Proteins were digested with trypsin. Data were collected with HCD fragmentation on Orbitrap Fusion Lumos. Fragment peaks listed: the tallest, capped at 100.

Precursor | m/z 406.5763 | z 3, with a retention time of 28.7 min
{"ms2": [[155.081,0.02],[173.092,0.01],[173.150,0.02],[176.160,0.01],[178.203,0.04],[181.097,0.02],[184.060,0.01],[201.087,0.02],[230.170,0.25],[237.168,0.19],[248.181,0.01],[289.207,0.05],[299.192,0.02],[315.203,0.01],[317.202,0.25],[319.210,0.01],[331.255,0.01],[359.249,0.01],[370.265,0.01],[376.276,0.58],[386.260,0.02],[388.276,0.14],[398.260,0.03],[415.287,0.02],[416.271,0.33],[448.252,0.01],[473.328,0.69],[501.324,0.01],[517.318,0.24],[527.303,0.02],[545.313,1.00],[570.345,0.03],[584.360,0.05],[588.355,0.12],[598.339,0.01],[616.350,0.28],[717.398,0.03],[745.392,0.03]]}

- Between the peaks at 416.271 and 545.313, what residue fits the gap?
  They sit 129.042 apart, and that matches glutamate (E) (residue mass 129.043).

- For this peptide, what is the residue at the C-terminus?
  K, that is, lysine.

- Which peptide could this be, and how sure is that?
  {"(+229.16)-SVEAEPK(+229.16)": "firm, 99%"}

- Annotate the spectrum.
  - internal-EA-CO, 173.092
- internal-EA, 201.087
- cleaved tag, 230.170
- y2 2+, 237.168
- a1, 289.207
- b1, 317.202
- y1-NH3, 359.249
- y1, 376.276
- a2, 388.276
- b2-H2O, 398.260
- b2, 416.271
- y2, 473.328
- a3, 517.318
- b3-H2O, 527.303
- b3, 545.313
- y3-H2O, 584.360
- a4, 588.355
- b4-H2O, 598.339
- b4, 616.350
- a5, 717.398
- b5, 745.392